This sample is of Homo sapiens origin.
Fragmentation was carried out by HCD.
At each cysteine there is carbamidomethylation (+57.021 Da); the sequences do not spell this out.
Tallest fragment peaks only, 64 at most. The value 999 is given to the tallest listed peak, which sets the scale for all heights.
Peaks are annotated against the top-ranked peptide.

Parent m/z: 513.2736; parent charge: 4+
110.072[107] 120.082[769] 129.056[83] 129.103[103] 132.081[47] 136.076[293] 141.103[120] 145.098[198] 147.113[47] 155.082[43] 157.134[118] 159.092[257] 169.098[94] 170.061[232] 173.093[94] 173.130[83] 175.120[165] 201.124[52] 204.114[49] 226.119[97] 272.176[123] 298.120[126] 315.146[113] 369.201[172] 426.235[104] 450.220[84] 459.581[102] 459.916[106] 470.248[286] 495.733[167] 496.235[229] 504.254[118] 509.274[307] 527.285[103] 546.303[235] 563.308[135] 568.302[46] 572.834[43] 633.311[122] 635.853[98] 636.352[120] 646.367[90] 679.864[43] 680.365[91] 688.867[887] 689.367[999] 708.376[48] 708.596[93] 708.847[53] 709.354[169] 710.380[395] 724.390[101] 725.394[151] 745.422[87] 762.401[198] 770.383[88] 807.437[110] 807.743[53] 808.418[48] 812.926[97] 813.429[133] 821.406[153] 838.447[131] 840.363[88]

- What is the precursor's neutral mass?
  By the relation M = (m/z − 1.00728) × 4, M is 2049.065 Da.

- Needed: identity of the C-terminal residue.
  Arginine (R).

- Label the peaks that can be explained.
  175.12 (y(1)+ +R), 369.20 (y(3)+ +GH), 470.25 (y(4)+ +T), 633.31 (y(5)+ +Y), 688.87 (y(11)++), 459.58 (y(11)+++), 762.40 (y(12)++ +F), 812.93 (y(13)++ +T), 169.10 (b(2)+ +PA), 226.12 (b(3)+ +G), 426.24 (b(5)+ +SL), 527.29 (b(6)+ +T), 635.85 (b(12)++), 679.86 (y(11)-H2O++), 509.27 (b(6)-H2O+), 141.10 (a(2)+), 173.13 (internal SL-CO), 201.12 (internal SL), 110.07 (imm H), 120.08 (imm F), 136.08 (imm Y), 459.92 (y(11)+++ isotope), 636.35 (b(12)++ isotope), 689.37 (y(11)++ isotope), 813.43 (y(13)++ isotope)

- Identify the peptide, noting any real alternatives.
  PAGSLTFPVRPFFYTGHR
Confidence: 99%

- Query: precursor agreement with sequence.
  Expected m/z 513.2719; deviation +3.3 ppm.